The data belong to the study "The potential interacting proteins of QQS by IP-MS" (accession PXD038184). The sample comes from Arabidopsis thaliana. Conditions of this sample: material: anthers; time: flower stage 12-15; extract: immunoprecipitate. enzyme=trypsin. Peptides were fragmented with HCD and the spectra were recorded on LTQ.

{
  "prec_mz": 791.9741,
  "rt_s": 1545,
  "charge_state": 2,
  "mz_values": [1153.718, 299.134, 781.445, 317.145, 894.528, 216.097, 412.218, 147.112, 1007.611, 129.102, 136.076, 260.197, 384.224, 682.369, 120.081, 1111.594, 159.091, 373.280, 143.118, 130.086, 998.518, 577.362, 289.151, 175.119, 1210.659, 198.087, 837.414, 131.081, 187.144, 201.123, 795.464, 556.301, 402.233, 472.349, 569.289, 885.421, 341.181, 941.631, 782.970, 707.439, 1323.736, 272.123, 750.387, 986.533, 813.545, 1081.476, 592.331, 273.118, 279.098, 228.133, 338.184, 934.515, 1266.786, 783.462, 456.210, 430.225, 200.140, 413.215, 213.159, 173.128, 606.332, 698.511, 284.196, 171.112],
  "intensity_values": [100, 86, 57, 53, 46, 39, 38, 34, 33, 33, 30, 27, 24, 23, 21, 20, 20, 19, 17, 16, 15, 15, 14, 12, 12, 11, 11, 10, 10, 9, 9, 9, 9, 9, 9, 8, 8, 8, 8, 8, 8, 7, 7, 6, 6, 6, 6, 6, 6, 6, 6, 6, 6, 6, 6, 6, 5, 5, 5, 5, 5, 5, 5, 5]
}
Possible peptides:
1) (+57.02)-TGTIPDKDILVLIK: fair, 65%
2) none of these: speculative, 35%
Measured neutral mass: 1581.934 Da
Explained peaks: [(129.102, "y1-18"), (130.086, "y1-17"), (131.081, "a1"), (147.112, "y1"), (198.087, "b2-18"), (213.159, "int(LV)"), (216.097, "b2"), (260.197, "y2"), (289.151, "a3"), (299.134, "b3-18"), (317.145, "b3"), (341.181, "int(PDK)"), (373.280, "y3"), (402.233, "a4"), (412.218, "b4-18"), (430.225, "b4"), (456.210, "int(PDKD)"), (472.349, "y4"), (556.301, "b10(2+)"), (569.289, "int(PDKDI)"), (577.362, "y10(2+)"), (698.511, "y6"), (782.970, "precursor-18(2+)"), (783.462, "precursor-17(2+)"), (813.545, "y7"), (885.421, "b8"), (941.631, "y8"), (998.518, "b9"), (1111.594, "b10"), (1153.718, "y10"), (1210.659, "b11"), (1266.786, "y11"), (1323.736, "b12")]